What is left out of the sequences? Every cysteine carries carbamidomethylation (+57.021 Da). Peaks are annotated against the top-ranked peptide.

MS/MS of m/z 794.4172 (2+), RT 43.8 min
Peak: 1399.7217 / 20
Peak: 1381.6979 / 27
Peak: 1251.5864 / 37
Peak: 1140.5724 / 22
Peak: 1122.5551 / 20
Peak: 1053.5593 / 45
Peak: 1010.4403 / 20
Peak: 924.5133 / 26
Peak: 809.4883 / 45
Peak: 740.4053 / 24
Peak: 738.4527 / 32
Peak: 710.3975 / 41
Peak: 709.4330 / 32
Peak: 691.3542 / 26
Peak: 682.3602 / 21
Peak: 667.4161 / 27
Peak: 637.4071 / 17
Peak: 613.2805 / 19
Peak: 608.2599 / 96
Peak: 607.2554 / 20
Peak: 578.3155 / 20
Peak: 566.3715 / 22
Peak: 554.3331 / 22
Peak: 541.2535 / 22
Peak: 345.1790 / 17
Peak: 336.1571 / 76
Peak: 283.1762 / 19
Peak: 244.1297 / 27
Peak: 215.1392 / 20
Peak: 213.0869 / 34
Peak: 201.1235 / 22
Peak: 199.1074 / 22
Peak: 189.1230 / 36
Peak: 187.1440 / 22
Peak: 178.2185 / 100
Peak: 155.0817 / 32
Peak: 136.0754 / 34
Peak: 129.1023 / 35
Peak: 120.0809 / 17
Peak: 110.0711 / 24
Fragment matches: 189.1230: y2, 199.1074: b2, 554.3331: b6, 667.4161: b7, 738.4527: b8, 809.4883: b9, 924.5133: b10, 1053.5593: b11, 1140.5724: b12, 1399.7217: b15, 1381.6979: b15-H2O, 691.3542: b15-H2O^2+, 283.1762: int. PGK
Rank 1: TPGKGILAADESTGTIG
Conf.: 99%
Not ruled out: none
Calculated monoisotopic mass: 1586.8152 Da; Share of listed intensity explained: 30%; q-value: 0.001

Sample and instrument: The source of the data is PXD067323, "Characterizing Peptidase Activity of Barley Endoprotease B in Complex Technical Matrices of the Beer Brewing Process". The study covers Hordeum vulgare subsp. vulgare and Komagataella phaffii. Protease digestion: not performed. Fragment spectra were generated by HCD and measured on Orbitrap Fusion Lumos.